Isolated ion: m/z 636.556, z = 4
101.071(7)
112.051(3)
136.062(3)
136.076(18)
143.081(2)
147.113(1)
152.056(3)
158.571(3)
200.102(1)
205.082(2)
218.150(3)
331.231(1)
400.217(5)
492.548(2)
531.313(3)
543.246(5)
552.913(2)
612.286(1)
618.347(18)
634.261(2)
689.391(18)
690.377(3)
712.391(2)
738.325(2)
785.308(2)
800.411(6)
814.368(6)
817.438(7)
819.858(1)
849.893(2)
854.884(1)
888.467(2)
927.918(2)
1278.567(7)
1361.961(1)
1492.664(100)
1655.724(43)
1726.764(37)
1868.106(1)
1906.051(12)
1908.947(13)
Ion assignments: y1 +K at 147.113, y2 +A at 218.150, y3 +L at 331.231, y5 +AE at 531.313, y6 +S at 618.347, y8 +QA at 817.438, y9 +A at 888.467, b12 at 1278.567, b14 +VD at 1492.664, b15 +Y at 1655.724, b16 +A at 1726.764, b17^2 +Q at 927.918, b21^3 at 738.325, y8-17 at 800.411, y8-18^2 at 400.217, b15-17^2 at 819.858, b16-18^2 at 854.884, int(AQ) at 200.102, imm(Q) at 101.071, imm(Y) at 136.076
Leading candidate: KAEEHISSSHGDVDYAQASAELAK - high, 90%
Modified residues: none | Chemical formula: C107H167N31O41 | Intensity explained: 76% | Bonds covered: 10 of 23 | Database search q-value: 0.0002 | From protein: ATP synthase epsilon chain (atpC, P58646) | Residues: 101-124 | Organism: Escherichia coli | Observed mass: 2542.195 Da | Stretches of unproven order: K1-D12, V13-D14, A20-E21

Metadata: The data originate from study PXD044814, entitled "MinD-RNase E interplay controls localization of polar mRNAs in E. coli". Organism of origin: Escherichia coli. Recorded for this sample: strain: chi1488 (minicell-producing); material: minicells (cell poles); extract: anti-GFP pull-down of MS2-GFP-bound RNA, on-bead tryptic digest. The sample was digested using trypsin. Note that the instrument was Q Exactive Plus. Fragment m/z values are singly charged equivalents where a charge could be assigned, and as recorded otherwise.